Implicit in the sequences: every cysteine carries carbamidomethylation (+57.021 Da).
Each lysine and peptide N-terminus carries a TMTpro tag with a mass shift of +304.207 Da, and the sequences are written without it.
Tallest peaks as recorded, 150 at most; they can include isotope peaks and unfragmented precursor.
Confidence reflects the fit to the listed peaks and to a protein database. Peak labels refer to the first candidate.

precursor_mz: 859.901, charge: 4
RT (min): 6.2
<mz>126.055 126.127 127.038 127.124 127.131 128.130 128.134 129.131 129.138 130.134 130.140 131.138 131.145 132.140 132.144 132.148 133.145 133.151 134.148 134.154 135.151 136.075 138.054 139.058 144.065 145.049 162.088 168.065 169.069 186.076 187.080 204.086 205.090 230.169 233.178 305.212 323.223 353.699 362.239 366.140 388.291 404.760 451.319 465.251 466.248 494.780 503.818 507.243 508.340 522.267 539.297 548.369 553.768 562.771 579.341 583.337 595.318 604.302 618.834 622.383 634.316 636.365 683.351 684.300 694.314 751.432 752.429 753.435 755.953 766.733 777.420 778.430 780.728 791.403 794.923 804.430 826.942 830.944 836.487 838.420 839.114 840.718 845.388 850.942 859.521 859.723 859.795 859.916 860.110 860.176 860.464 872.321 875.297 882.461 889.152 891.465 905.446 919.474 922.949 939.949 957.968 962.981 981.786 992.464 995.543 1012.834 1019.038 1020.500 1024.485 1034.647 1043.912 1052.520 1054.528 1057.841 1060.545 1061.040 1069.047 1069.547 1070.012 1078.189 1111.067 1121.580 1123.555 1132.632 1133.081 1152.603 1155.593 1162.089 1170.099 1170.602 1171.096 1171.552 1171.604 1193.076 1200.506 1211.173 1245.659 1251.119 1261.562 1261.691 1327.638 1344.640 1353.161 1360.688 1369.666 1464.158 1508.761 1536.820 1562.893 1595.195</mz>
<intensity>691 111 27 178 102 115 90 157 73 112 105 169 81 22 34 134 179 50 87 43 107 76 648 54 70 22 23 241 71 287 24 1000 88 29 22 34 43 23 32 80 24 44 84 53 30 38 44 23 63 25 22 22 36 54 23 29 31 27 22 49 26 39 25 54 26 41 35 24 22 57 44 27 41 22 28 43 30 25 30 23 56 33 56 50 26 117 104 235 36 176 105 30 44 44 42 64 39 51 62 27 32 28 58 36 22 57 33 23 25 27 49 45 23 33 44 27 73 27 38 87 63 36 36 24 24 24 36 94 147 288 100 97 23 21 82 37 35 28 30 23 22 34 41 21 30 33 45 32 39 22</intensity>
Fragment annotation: none
Possible identities: not identified
Measured neutral mass: 3435.575 Da

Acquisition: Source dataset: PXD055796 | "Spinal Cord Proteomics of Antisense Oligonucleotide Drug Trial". Organism of origin: Homo sapiens. The sample: run type: fraction series; material: spinal cord tissue; extract: high-pH reversed-phase peptide fraction; fraction: 87. Enzyme used for proteolysis: trypsin. Run on Orbitrap Astral, fragmented with HCD.